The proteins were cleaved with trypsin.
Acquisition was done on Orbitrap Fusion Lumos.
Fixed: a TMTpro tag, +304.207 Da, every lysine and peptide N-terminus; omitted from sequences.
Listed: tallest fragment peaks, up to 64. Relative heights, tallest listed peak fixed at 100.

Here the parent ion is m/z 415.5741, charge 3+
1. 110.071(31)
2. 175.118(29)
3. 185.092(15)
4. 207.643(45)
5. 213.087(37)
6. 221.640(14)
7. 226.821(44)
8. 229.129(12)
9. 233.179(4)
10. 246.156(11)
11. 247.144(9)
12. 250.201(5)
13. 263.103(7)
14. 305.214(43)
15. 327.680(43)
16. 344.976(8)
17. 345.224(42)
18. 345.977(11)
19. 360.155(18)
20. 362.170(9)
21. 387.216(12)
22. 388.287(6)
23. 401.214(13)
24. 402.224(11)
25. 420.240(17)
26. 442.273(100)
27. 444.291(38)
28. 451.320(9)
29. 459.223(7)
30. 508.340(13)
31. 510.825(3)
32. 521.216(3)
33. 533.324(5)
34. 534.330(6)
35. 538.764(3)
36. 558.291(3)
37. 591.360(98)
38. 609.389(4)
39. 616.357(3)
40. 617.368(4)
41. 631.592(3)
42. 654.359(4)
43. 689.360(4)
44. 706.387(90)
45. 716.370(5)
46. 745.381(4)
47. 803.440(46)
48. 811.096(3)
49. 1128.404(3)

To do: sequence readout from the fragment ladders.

Converting the precursor at m/z 415.5741 (3+) to neutral mass gives 1243.700 Da.

The y series goes from the C-terminus, and its starting value is water plus a proton (19.018):
y1 175.118: +156.100 = R
y2 246.156: +71.038 = A
y3 345.224: +99.068 = V
y4 444.291: +99.067 = V
y5 591.360: +147.069 = F
y6 706.387: +115.027 = D
y7 803.440: +97.053 = P
Delta mass, final y ion to intact peptide (MH+): 441.27 = H with the terminal +304.21

The sequence assigned to this spectrum is HPDFVVAR, and its computed mass is 1243.700 Da.

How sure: high
Explained peaks: 175.118: y1; 246.156: y2; 345.224: y3; 444.291: y4; 591.360: y5; 706.387: y6; 803.440: y7; 402.224: y7(2+); 442.273: b1; 221.640: b1(2+); 327.680: b3(2+); 401.214: b4(2+); 229.129: y2-17; 689.360: y6-17; 185.092: internal PD-28; 213.087: internal PD; 247.144: internal FV; 263.103: internal DF; 360.155: internal PDF; 362.170: internal DFV; 459.223: internal PDFV; 558.291: internal PDFVV; 110.071: Imm-H; 305.214: cleaved tag